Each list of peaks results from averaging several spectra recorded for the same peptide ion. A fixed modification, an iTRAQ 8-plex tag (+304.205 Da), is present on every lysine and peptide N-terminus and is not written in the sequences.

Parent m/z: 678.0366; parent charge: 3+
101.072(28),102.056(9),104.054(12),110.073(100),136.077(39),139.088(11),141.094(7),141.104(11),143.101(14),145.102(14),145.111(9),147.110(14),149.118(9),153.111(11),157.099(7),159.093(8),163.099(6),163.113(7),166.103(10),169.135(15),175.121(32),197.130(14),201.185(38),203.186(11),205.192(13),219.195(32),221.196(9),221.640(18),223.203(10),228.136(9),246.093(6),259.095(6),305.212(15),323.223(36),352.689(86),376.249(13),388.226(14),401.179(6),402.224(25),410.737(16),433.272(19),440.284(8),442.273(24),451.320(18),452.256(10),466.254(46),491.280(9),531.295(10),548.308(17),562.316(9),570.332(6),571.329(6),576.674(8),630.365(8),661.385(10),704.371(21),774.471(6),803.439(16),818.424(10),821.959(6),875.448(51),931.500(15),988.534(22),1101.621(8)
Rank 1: HFDVQLLGGMVLNER
Chance of being right: 0.99
Elemental formula: C83[13C]7H146N25[15N]O25S; Monoisotopic mass: 2031.0878 Da; Explained intensity: 53%; Bond coverage: 10 of 14; Protein: Protein translocase subunit SecA (secA, P10408); Residues: 83-97; Taxon: Escherichia coli; Stretches of unproven order: F2-D3, G9-M10, L12-E14
Explained peaks:
110.073 immonium H
352.689 b(3)²⁺
875.448 y(8)
466.254 b(5)²⁺
175.121 y(1)
101.072 immonium Q
402.224 b(4)²⁺
442.273 b(1)
988.534 y(9)
704.371 b(3)
221.640 b(1)²⁺
803.439 b(4)
305.212 whole tag
931.500 b(5)
104.054 immonium M
818.424 y(7)
531.295 y(4)
102.056 immonium E
228.136 int(VQ)
1101.621 y(10)
630.365 y(5)
570.332 b(7)-H2O²⁺
401.179 y(3)-NH3
571.329 b(2)-H2O
246.093 int(GGM)

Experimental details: Species sampled: Escherichia coli. The spectra were recorded with HCD fragmentation.